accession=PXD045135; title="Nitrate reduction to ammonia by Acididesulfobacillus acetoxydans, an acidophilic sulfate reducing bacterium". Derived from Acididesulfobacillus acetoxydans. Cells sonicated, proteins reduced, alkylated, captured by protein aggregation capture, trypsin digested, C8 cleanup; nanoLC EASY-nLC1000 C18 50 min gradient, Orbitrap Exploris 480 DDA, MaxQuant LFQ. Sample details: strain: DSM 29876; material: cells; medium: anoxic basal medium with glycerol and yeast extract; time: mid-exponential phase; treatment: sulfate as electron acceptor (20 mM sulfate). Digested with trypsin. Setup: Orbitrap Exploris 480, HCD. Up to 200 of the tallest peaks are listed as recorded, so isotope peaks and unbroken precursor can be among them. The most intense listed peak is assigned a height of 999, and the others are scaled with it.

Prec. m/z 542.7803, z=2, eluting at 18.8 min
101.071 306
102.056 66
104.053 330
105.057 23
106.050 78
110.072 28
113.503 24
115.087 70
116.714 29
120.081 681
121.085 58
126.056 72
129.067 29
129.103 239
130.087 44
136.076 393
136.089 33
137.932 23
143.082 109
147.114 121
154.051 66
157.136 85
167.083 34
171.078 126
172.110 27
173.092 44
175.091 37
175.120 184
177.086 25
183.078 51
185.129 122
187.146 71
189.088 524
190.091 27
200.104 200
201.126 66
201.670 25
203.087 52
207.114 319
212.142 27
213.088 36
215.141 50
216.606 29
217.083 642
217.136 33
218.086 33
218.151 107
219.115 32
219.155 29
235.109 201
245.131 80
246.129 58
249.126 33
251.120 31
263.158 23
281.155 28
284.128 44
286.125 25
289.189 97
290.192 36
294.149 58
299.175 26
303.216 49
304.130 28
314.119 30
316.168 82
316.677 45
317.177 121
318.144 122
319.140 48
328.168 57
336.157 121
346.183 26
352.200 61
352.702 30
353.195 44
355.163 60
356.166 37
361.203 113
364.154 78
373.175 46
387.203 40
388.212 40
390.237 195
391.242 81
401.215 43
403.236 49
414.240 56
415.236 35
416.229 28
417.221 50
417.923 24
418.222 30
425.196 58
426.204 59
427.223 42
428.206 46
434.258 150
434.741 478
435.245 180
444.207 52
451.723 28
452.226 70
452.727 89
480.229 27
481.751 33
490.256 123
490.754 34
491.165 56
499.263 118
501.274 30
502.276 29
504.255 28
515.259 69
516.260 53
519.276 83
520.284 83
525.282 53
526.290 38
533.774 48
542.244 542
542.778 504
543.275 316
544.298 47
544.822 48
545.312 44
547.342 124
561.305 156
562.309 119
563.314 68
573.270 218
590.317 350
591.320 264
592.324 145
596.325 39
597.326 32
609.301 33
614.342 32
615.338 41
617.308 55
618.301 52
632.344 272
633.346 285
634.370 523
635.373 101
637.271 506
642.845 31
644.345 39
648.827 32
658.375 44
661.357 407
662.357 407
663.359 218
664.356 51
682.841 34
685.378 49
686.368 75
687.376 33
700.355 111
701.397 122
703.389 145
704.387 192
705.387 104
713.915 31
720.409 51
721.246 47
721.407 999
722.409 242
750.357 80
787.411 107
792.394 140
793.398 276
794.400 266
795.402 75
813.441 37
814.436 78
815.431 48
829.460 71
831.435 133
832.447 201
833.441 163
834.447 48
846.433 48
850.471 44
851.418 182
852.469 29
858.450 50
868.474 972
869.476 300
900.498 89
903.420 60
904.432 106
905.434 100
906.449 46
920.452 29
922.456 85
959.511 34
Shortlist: {"SEFSSLMKR": "99%"}
Modified residues: none | Theoretical neutral mass: 1083.5383 Da | Explained intensity: 39% | Bonds covered: 8 of 8 | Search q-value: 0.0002 | Protein match: Fructose-like permease IIC component 2 (DEACI_0754, A0A8S0WLP1) | Protein positions: 2-10 | Taxon: Acididesulfobacillus acetoxydans
Fragment matches: {"175.120": "y1", "303.216": "y2", "434.258": "y3", "547.342": "y4", "634.370": "y5", "721.407": "y6", "361.203": "y6^2", "868.474": "y7", "434.741": "y7^2", "499.263": "y8^2", "217.083": "b2", "364.154": "b3", "703.389": "y6-H2O", "352.200": "y6-H2O^2", "850.471": "y7-H2O", "490.256": "y8-H2O^2", "189.088": "a2", "336.157": "a3", "533.774": "parent-H2O^2", "542.778": "parent^2", "201.126": "internal SL", "207.114": "internal FS-CO", "235.109": "internal FS", "102.056": "imm. E", "104.053": "imm. M", "120.081": "imm. F", "105.057": "imm. M 13C", "121.085": "imm. F 13C", "190.091": "a2 13C", "218.086": "b2 13C", "352.702": "y6-H2O^2 13C", "435.245": "y7^2 13C", "490.754": "y8-H2O^2 13C", "543.275": "parent^2 13C", "635.373": "y5 13C", "722.409": "y6 13C", "869.476": "y7 13C"}